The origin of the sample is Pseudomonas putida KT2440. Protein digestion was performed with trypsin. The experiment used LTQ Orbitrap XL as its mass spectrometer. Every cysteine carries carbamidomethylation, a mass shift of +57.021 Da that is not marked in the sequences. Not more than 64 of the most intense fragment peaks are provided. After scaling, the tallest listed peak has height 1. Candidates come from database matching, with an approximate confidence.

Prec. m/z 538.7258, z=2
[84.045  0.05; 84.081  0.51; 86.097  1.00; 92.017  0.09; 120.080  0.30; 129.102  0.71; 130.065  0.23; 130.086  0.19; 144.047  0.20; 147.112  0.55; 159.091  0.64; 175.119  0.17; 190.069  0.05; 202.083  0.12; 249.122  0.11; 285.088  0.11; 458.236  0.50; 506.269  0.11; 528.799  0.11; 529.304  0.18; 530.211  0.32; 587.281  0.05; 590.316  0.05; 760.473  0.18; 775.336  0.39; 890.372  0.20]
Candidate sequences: {"WDGMEPGER": 0.99}
Modified residues: none
Precursor mass error: -2.1 ppm
Explained intensity: 32%
Protein match: GTPase Der (der, Q88PJ3)
Protein positions: 313-321
Organism: Pseudomonas putida
Observed mass: 1075.437 Da
Residues whose order the peaks leave open: G3-M4, P6-E8
Fragment matches: y1 = 175.12, y4 = 458.24, y5 = 587.28, y7 = 775.34, y8 = 890.37, precursor-NH3 2+ = 530.21, imm(E-H2O) = 84.05, imm(W) = 159.09